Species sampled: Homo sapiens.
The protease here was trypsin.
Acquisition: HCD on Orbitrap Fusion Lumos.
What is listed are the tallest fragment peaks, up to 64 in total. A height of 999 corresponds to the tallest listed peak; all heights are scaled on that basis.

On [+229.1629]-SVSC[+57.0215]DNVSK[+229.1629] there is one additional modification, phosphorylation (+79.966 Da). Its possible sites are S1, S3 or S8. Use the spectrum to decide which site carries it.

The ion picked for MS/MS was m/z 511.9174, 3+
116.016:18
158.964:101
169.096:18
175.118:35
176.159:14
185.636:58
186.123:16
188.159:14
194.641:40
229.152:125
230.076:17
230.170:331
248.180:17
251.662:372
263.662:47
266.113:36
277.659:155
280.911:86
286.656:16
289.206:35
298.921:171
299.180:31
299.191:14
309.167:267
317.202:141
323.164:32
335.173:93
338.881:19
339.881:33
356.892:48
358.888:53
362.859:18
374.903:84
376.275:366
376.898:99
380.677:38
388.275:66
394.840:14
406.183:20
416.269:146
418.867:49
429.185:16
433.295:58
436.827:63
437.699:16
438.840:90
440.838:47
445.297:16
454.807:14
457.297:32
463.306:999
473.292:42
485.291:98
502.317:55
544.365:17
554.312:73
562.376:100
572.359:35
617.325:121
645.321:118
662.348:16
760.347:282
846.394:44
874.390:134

The location is S3: [+229.1629]-SVS[+79.9663]C[+57.0215]DNVSK[+229.1629]. The fragment evidence, b1 at 317.202 and b2 at 416.269, agrees with S3 but not with S1. Agreement with y2 at 463.306 and y3 at 562.376 is found for S3 but not for S8.

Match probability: 99%
Explained peaks: internal DN (230.076), cleaved tag (230.170), a1 (289.206), b1 (317.202), y1 (376.275), a2 (388.275), b2 (416.269), y2-H2O (445.297), y2 (463.306), b3-H3PO4 (485.291), y3-H2O (544.365), y3 (562.376), b4-H3PO4 (645.321), b5-H3PO4 (760.347), b6-H3PO4 (874.390)